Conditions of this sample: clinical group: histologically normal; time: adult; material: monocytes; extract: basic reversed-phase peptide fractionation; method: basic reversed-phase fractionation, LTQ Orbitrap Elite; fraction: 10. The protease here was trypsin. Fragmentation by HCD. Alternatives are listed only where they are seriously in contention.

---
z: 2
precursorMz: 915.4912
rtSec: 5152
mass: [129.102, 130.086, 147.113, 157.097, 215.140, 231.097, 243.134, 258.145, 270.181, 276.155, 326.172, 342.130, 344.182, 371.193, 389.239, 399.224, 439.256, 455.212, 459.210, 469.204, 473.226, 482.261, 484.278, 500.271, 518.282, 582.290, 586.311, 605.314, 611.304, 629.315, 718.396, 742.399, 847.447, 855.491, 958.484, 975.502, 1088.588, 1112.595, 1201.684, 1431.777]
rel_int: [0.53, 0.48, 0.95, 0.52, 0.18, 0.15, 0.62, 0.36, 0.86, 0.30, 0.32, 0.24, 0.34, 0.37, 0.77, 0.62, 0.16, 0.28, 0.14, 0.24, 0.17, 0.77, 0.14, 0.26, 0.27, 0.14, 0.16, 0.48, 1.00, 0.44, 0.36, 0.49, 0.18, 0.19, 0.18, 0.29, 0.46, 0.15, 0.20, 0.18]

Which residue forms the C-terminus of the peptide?
Lysine (K).

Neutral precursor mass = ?
From (m/z − 1.00728) × 2 we get 1828.968 Da.

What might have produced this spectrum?
1. [Carbamyl]-LLETELLQEISEIEK, 99%

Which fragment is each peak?
- a1, 129.10
- y1-NH3, 130.09
- y1, 147.11
- b1, 157.10
- LE-CO internal, 215.14
- ET internal, 231.10
- LE internal, 243.13
- y2-H2O, 258.15
- b2, 270.18
- y2, 276.16
- LET-H2O internal, 326.17
- LET internal, 344.18
- LQE internal, 371.19
- y3, 389.24
- b3, 399.22
- EISE internal, 459.21
- LETE internal, 473.23
- b4-H2O, 482.26
- ELLQ internal, 484.28
- b4, 500.27
- y4, 518.28
- y5, 605.31
- b5-H2O, 611.30
- b5, 629.32
- y6, 718.40
- b6, 742.40
- y7, 847.45
- b7, 855.49
- y8-NH3, 958.48
- y8, 975.50
- y9, 1088.59
- b9, 1112.60

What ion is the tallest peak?
m/z: 611.304 | Ion: b5-H2O | Description: the first 5 residues (LLETE), charge 1+ after loss of water